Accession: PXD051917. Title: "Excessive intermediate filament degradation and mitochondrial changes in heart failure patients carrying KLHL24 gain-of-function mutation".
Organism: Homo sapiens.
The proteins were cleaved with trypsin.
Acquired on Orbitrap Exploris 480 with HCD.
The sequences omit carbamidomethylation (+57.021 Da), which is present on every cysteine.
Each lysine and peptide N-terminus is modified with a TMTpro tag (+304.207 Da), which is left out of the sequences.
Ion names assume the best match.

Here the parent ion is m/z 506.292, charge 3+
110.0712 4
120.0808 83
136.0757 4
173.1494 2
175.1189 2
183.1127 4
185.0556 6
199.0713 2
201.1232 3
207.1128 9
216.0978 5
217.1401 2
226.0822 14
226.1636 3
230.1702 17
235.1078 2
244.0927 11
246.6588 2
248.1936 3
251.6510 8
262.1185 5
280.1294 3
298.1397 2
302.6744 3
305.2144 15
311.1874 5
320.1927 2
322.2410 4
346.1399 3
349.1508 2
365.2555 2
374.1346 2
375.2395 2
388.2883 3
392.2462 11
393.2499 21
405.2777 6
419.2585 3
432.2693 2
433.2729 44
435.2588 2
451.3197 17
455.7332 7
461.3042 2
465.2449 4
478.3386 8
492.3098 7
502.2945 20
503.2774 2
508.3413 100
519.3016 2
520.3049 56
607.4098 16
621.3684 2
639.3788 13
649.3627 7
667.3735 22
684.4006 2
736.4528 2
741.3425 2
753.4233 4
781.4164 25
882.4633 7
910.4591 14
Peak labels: 451.3197: y(1)+, 226.1636: y(1)++, 508.3413: y(2)+, 607.4098: y(3)+, 736.4528: y(4)+, 433.2729: b(1)+, 520.3049: b(2)+, 667.3735: b(3)+, 781.4164: b(4)+, 910.4591: b(5)+, 502.2945: b(2)-H2O+, 503.2774: b(2)-NH3+, 649.3627: b(3)-H2O+, 405.2777: a(1)+, 492.3098: a(2)+, 639.3788: a(3)+, 753.4233: a(4)+, 882.4633: a(5)+, 207.1128: int(SF-CO), 216.0978: int(NE-CO), 226.0822: int(NE-H2O), 235.1078: int(SF), 244.0927: int(NE), 262.1185: int(FN), 349.1508: int(SFN), 120.0808: Imm-F, 305.2144: whole tag
Ranked matches:
1. QSFNEVGK (firm)
Molecular formula: C55[13C]14H111N13[15N]4O20; Theoretical neutral mass: 1515.8542 Da; Intensity explained: 76%; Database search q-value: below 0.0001; Protein match: Ras-related protein R-Ras (RRAS, P10301); Position in protein: 114-121; Observed mass: 1515.854 Da; Order not shown by the fragments: none